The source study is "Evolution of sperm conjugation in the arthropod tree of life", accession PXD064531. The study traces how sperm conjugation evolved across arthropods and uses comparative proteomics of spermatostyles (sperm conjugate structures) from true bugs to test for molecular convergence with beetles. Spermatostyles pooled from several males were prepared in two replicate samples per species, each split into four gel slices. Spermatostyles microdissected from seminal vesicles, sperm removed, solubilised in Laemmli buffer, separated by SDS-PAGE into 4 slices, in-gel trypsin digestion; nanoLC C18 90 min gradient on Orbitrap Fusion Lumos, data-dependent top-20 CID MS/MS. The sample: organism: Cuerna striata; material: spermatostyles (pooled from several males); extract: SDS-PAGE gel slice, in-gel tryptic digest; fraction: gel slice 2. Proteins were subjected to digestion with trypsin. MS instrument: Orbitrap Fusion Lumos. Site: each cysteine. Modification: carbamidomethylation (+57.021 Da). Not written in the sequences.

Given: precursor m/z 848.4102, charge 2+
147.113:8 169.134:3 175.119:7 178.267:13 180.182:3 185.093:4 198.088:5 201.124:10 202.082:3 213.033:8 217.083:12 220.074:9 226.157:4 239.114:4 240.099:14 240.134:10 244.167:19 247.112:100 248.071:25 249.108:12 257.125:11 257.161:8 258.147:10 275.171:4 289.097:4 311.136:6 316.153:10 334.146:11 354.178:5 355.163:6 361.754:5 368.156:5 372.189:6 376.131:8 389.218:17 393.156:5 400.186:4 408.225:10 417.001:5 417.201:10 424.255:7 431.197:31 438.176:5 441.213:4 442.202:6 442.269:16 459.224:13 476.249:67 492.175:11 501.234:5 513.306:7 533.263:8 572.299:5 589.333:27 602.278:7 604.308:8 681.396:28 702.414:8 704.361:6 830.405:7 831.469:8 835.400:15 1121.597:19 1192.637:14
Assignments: y1 at 147.113 | a2 at 220.074 | b2 at 248.071 | int. QAG at 257.125 | y2-H2O at 257.161 | y2-NH3 at 258.147 | y2 at 275.171 | y3-NH3 at 372.189 | b3 at 376.131 | y3 at 389.218 | y4-NH3 at 459.224 | y4 at 476.249 | y5-NH3 at 572.299 | y5 at 589.333 | y6 at 702.414 | y7-H2O at 831.469 | y10 at 1121.597 | y11 at 1192.637
Sequence: SCQQAGSQFLISNQK
ID confidence: very strong
Modified residues: only the fixed ones | Theoretical neutral mass: 1694.8046 Da | Error: +0.7 ppm | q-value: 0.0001 | Precursor neutral mass: 1694.806 Da | Order taken from the database: S1-C2, G6-F9